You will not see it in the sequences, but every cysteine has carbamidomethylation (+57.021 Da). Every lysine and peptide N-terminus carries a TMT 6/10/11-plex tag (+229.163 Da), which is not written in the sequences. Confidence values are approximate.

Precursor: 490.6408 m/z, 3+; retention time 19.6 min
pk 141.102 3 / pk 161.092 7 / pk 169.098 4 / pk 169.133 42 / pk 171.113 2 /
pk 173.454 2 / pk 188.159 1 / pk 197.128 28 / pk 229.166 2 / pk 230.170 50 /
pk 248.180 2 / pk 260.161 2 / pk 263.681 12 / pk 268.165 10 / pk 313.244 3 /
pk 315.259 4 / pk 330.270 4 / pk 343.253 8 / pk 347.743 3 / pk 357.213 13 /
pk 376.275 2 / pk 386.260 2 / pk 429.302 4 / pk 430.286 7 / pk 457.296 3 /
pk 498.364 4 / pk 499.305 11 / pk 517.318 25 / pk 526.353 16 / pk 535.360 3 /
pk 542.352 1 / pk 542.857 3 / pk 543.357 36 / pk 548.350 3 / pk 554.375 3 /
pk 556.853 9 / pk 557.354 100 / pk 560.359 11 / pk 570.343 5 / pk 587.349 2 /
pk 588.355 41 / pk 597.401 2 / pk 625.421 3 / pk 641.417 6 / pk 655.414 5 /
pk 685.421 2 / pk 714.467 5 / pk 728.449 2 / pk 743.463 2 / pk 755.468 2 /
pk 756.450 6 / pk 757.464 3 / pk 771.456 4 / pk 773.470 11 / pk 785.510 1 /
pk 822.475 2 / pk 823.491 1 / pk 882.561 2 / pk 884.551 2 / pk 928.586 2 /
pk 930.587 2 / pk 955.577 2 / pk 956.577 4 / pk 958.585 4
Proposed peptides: {"LSSAPAKPVAA": "confident, 99%"}
PTMs: only the fixed ones
Formula: C61[13C]8H118N14[15N]2O18
Monoisotopic mass: 1468.9019 Da
Bond coverage: 9 of 10
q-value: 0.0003
Neutral mass: 1468.901 Da
What each peak is: b7(2+) = 557.354, cleaved tag = 230.170, int(PV-28) = 169.133, b4 = 588.355, int(PV) = 197.128, b3 = 517.318, int(PAK) = 526.353, y4 = 357.213, a4 = 560.359, b3-18 = 499.305, int(PVA) = 268.165, b1 = 343.253, b2 = 430.286, y2 = 161.092, b6 = 756.450, b4-18 = 570.343, y5 = 714.467, b9(2+) = 655.414, a1 = 315.259, int(AK) = 429.302, int(AP) = 169.098, b7-18(2+) = 548.350, int(AP-28) = 141.102, int(AKPV) = 625.421, int(VA) = 171.113, y7 = 882.561, a6 = 728.449, y3 = 260.161, y6 = 785.510

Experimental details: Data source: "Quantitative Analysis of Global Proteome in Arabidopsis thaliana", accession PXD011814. In terms of species, the sample is from Arabidopsis thaliana. Protease: trypsin. Instrument: Q Exactive, HCD.